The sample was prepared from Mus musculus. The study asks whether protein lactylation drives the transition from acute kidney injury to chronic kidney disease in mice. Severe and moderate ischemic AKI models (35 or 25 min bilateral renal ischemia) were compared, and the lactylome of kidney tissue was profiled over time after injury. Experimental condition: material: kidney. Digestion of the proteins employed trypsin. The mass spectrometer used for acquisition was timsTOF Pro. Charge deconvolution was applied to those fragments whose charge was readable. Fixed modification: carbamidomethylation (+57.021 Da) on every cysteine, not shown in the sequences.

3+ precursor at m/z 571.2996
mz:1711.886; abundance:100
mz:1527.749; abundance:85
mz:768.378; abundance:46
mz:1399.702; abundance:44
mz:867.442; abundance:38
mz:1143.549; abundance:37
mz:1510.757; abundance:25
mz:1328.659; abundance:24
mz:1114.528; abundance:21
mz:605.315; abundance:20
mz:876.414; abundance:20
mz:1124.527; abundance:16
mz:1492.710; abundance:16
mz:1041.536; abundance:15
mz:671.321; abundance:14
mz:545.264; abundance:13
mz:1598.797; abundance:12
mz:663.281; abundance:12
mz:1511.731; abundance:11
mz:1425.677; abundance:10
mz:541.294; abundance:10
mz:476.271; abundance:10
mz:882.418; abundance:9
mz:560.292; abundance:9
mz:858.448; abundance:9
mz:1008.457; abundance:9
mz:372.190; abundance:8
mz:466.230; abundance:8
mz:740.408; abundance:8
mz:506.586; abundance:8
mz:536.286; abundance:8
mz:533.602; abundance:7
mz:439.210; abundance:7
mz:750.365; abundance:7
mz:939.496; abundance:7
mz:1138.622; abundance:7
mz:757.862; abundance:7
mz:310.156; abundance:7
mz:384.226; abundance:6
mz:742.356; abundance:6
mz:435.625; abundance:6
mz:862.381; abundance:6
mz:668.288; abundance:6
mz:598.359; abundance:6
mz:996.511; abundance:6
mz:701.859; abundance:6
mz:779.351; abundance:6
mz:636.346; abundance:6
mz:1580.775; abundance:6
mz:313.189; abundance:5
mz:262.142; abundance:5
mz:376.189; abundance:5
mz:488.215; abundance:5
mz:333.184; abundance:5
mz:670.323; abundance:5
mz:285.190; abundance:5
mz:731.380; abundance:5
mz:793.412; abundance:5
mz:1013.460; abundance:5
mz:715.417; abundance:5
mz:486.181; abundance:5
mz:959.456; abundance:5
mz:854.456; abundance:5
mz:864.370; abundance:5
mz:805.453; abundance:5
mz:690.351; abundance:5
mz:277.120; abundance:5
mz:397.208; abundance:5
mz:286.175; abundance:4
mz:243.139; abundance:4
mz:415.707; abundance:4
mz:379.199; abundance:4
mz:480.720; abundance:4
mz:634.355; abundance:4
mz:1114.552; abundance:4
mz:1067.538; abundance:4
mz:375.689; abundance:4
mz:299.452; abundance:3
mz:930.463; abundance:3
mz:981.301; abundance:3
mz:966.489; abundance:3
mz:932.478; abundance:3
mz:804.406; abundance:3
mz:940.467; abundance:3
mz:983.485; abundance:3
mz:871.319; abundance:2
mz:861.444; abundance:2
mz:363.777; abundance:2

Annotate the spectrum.
333.184: y3, 541.294: y5, 670.323: y6, 854.456: y8, 983.485: y9, 1114.528: y10, 1328.659: y11, 1399.702: y12, 1527.749: y13, 1598.797: y14, 533.602: y14 3+, 313.189: b3, 384.226: b4, 598.359: b5, 858.448: b7, 690.351: b12 2+, 262.142: y5-H2O 2+, 1510.757: y13-NH3, 1580.775: y14-H2O, 285.190: a3, 1711.886: p

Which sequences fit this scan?
LAQAK[hydroxyisobutyryl]MELAEAHSAR, 0.90